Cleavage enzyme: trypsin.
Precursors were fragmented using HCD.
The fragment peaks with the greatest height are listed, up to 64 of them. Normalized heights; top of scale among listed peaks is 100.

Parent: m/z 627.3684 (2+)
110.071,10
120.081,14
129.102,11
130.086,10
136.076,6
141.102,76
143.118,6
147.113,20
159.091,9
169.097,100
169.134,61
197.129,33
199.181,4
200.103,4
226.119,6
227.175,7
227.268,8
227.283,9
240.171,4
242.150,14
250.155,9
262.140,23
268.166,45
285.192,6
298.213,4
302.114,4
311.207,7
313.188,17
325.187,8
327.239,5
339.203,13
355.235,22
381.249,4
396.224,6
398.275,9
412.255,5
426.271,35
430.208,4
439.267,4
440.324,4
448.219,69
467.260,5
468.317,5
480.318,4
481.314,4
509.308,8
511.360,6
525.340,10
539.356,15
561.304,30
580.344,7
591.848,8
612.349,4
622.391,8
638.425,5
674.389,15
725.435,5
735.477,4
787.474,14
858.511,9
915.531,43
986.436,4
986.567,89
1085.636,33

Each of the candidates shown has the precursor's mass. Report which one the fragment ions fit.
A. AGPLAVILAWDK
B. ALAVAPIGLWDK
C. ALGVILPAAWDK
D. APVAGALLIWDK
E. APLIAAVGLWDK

Option D: APVAGALLIWDK.

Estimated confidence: 0.99
Peak assignments:
* 129.102 = y1-H2O
* 130.086 = y1-NH3
* 141.102 = a2
* 147.113 = y1
* 159.091 = Imm-W
* 169.097 = b2
* 169.134 = internal-PV-CO
* 197.129 = internal-PV
* 199.181 = internal-LL-CO
* 200.103 = internal-AGA
* 227.175 = internal-LL
* 240.171 = a3
* 242.150 = internal-GAL
* 250.155 = b3-H2O
* 262.140 = y2
* 268.166 = b3
* 298.213 = internal-ALL
* 302.114 = internal-WD
* 311.207 = a4
* 313.188 = internal-AGAL
* 325.187 = internal-PVAG
* 339.203 = b4
* 355.235 = internal-GALL
* 396.224 = b5
* 430.208 = y3-H2O
* 439.267 = a6
* 448.219 = y3
* 467.260 = b6
* 509.308 = internal-PVAGAL
* 561.304 = y4
* 580.344 = b7
* 591.848 = y11^2
* 674.389 = y5
* 787.474 = y6
* 858.511 = y7
* 915.531 = y8
* 986.567 = y9
* 1085.636 = y10